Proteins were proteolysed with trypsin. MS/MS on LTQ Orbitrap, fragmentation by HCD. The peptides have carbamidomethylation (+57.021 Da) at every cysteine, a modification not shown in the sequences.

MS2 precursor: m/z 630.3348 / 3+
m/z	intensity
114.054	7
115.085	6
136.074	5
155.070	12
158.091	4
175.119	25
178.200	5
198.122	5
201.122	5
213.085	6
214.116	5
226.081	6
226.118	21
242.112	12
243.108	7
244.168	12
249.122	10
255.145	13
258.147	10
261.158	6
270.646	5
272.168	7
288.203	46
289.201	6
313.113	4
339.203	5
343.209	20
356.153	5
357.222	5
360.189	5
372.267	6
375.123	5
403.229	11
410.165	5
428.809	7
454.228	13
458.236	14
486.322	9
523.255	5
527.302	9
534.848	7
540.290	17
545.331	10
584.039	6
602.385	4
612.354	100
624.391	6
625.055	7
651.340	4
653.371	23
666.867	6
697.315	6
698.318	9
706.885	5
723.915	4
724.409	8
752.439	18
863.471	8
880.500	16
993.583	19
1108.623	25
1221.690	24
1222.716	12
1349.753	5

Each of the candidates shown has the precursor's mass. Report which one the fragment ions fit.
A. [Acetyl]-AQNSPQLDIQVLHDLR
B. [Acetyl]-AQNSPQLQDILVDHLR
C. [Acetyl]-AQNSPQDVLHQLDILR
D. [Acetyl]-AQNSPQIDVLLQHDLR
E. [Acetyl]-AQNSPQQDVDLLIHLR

A, [Acetyl]-AQNSPQLDIQVLHDLR. Matched b and y ions per candidate: 16 for A, 12 for B, 8 for C, 13 for D and 8 for E.

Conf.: very high
Peak labels: 175.119 = y(1); 288.203 = y(2); 403.229 = y(3); 540.290 = y(4); 270.646 = y(4)(2+); 653.371 = y(5); 752.439 = y(6); 880.500 = y(7); 993.583 = y(8); 1108.623 = y(9); 1221.690 = y(10); 1349.753 = y(11); 723.915 = y(12)(2+); 114.054 = b(1); 242.112 = b(2); 356.153 = b(3); 158.091 = y(1)-NH3; 523.255 = y(4)-NH3; 863.471 = y(7)-NH3; 666.867 = y(11)-NH3(2+); 214.116 = a(2); 198.122 = int(PQ-CO); 226.118 = int(PQ); 243.108 = int(QN); 339.203 = int(PQL); 454.228 = int(PQLD)